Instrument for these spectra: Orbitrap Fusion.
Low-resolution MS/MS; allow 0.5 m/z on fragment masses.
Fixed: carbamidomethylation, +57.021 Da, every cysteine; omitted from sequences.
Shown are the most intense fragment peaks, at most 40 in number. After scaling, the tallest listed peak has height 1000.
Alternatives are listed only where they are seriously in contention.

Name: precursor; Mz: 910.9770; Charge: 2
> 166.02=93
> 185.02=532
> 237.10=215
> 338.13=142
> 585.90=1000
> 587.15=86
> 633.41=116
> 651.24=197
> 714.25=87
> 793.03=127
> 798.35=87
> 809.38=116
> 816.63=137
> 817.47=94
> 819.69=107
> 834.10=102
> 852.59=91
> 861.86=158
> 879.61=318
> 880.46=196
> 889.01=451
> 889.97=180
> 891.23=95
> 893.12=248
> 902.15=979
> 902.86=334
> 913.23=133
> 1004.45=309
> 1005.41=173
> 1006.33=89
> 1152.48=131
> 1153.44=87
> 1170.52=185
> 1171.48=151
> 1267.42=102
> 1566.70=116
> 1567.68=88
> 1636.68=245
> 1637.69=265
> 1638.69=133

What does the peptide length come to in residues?
Number of residues: 15.

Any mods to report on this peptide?
Yes, namely a heavy SILAC label on R7 and a heavy SILAC label on R15.

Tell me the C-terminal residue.
R, arginine.

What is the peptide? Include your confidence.
* VHTVVDR(+10.01)PQQPMTHR(+10.01): 99%

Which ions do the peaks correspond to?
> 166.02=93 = n/a
> 185.02=532 = y1
> 237.10=215 = b2
> 338.13=142 = b3
> 585.90=1000 = y9 2+ or b10 2+
> 587.15=86 = n/a
> 633.41=116 = b6-H2O
> 651.24=197 = y5 or b6
> 714.25=87 = n/a
> 793.03=127 = y13 2+
> 798.35=87 = n/a
> 809.38=116 = n/a
> 816.63=137 = n/a
> 817.47=94 = n/a
> 819.69=107 = n/a
> 834.10=102 = n/a
> 852.59=91 = y14-H2O 2+
> 861.86=158 = y14 2+
> 879.61=318 = n/a
> 880.46=196 = n/a
> 889.01=451 = n/a
> 889.97=180 = n/a
> 891.23=95 = n/a
> 893.12=248 = n/a
> 902.15=979 = precursor-H2O 2+
> 902.86=334 = precursor-NH3 2+
> 913.23=133 = n/a
> 1004.45=309 = y8
> 1005.41=173 = y8 13C
> 1006.33=89 = n/a
> 1152.48=131 = y9-H2O or b10-H2O
> 1153.44=87 = n/a
> 1170.52=185 = y9 or b10
> 1171.48=151 = n/a
> 1267.42=102 = n/a
> 1566.70=116 = y13-H2O
> 1567.68=88 = n/a
> 1636.68=245 = b14
> 1637.69=265 = b14 13C
> 1638.69=133 = n/a

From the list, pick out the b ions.
b2, b3 and b14.

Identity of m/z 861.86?
The peak at m/z 861.86 is y14 2+: the last 14 residues (HTVVDRPQQPMTHR), charge 2+.

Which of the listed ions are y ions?
y1, y8, y13 and y14.

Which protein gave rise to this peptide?
BAG family molecular chaperone regulator 3 (BAG3, O95817), residues 295 to 309.